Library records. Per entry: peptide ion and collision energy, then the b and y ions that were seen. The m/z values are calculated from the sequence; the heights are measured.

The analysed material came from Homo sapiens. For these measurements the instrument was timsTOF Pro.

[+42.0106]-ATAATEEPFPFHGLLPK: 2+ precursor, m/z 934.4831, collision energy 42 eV
215.10 : 6797 b2+;
244.17 : 5034 y2+;
286.14 : 4902 b3+;
357.18 : 8037 b4+;
357.25 : 10000 y3+;
458.22 : 9868 b5+;
527.36 : 6274 y5+;
587.27 : 5557 b6+;
664.41 : 5161 y6+;
716.31 : 2484 b7+;
813.36 : 1635 b8+;
908.54 : 3269 y8+;
1055.60 : 3005 y9+;
1152.66 : 2681 y10+;
1281.70 : 3203 y11+;
1410.74 : 3594 y12+;
1511.79 : 3137 y13+

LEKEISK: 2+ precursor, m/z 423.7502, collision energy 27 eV
234.14 : 4299 y2+;
347.23 : 6138 y3+;
371.23 : 1111 b3+;
476.27 : 6812 y4+;
500.27 : 5024 b4+;
613.36 : 2174 b5+;
700.39 : 5654 b6+;
733.41 : 10000 y6+

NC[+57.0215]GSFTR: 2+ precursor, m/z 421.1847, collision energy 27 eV
276.17 : 7256 y2+;
423.24 : 8628 y3+;
510.27 : 10000 y4+;
567.29 : 9917 y5+;
727.32 : 4436 y6+

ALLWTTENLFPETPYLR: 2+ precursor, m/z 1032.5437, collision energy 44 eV
548.32 : 6548 y4+;
585.34 : 8184 b5+;
875.46 : 8184 y7+;
929.47 : 2546 b8+;
1022.53 : 10000 y8+;
1042.56 : 4910 b9+;
1135.61 : 3455 y9+;
1249.66 : 7817 y10+;
1479.75 : 4182 y12+

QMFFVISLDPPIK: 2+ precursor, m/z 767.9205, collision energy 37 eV
260.11 : 10000 b2+;
357.25 : 4658 y3+;
407.17 : 3921 b3+;
454.30 : 8691 y4+;
569.33 : 6592 y5+;
653.31 : 5059 b5+;
682.41 : 3467 y6+;
766.40 : 3579 b6+;
769.45 : 6763 y7+;
853.43 : 2443 b7+;
882.53 : 7896 y8+;
981.60 : 3240 y9+;
1081.54 : 4148 b9+;
1128.67 : 3694 y10+;
1275.73 : 3865 y11+

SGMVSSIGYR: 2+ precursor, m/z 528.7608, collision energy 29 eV
395.20 : 6870 y3+;
508.29 : 6133 y4+;
595.32 : 2639 y5+;
662.32 : 6133 b7+;
682.35 : 10000 y6+;
781.42 : 4968 y7+;
912.46 : 3066 y8+

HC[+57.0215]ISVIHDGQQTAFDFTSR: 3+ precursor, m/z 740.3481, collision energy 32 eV
574.27 : 10000 b10++;
625.29 : 7280 y5+;
638.30 : 10000 b11++;
688.82 : 5884 b12++;
710.37 : 7646 b6+;
724.34 : 6543 b13++;
755.34 : 5811 y13++;
772.36 : 5513 y6+;
843.40 : 6396 y7+;
855.39 : 3604 b15++;
944.45 : 5513 y8+;
1041.49 : 8384 y18++;
1257.59 : 6396 y11+;
1372.61 : 5664 y12+

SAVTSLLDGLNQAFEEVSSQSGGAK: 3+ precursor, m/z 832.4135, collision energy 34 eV
559.31 : 10000 b6+;
634.32 : 5649 y7+;
721.35 : 7793 y8+;
769.86 : 5195 y15++;
826.40 : 5391 y16++;
949.46 : 649 y10+;
1078.50 : 4609 y11+;
1270.66 : 3376 b13+;
1538.71 : 3311 y15+

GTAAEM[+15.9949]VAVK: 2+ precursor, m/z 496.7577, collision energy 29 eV
246.18 : 7925 y2+;
317.22 : 6152 y3+;
416.29 : 5615 y4+;
563.32 : 10000 y5+;
692.36 : 9385 y6+;
747.33 : 6538 b8+;
763.40 : 8384 y7+;
834.44 : 4768 y8+

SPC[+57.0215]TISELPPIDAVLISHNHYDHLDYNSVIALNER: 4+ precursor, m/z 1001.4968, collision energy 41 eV
418.20 : 10000 y3+;
446.17 : 5038 b4+;
559.25 : 6370 b5+;
602.33 : 3630 y5+;
646.29 : 3185 b6+;
715.41 : 6961 y6+;
772.40 : 6300 y13++;
775.33 : 5632 b7+;
888.41 : 4444 b8+;
901.51 : 4889 y8+;
966.00 : 6224 b18++;
1015.55 : 2592 y9+;
1178.62 : 5407 y10+;
1293.64 : 5334 y11+;
1404.69 : 8074 y24++;
1558.28 : 4002 y27++

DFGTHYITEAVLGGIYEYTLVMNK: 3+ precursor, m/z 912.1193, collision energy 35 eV
392.20 : 5620 y3+;
532.74 : 10000 b9++;
617.79 : 7515 b11++;
868.46 : 4053 y7+;
997.50 : 3071 y8+;
1135.51 : 7451 b10+;
1160.57 : 1830 y9+;
1330.67 : 3464 y11+;
1387.69 : 6797 y12+;
1500.78 : 1372 y13+

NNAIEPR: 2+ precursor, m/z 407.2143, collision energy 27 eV
229.09 : 5137 b2+;
272.17 : 5894 y2+;
401.21 : 10000 y3+;
514.30 : 5244 y4+;
699.38 : 1081 y6+

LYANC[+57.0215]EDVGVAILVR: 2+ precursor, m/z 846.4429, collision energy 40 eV
277.15 : 4529 b2+;
348.19 : 4353 b3+;
387.27 : 3589 y3+;
462.23 : 5352 b4+;
500.36 : 3823 y4+;
571.39 : 3000 y5+;
622.27 : 3940 b5+;
670.46 : 3530 y6+;
727.48 : 10000 y7+;
751.31 : 6885 b6+;
826.55 : 4353 y8+;
866.33 : 5649 b7+;
941.58 : 2883 y9+;
1070.62 : 4294 y10+;
1121.49 : 3059 b10+;
1230.65 : 647 y11+;
1415.73 : 4236 y13+

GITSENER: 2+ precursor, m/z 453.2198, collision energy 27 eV
272.16 : 10000 b3+;
547.25 : 8545 y4+;
634.28 : 6699 y5+;
731.32 : 8447 b7+;
735.33 : 9028 y6+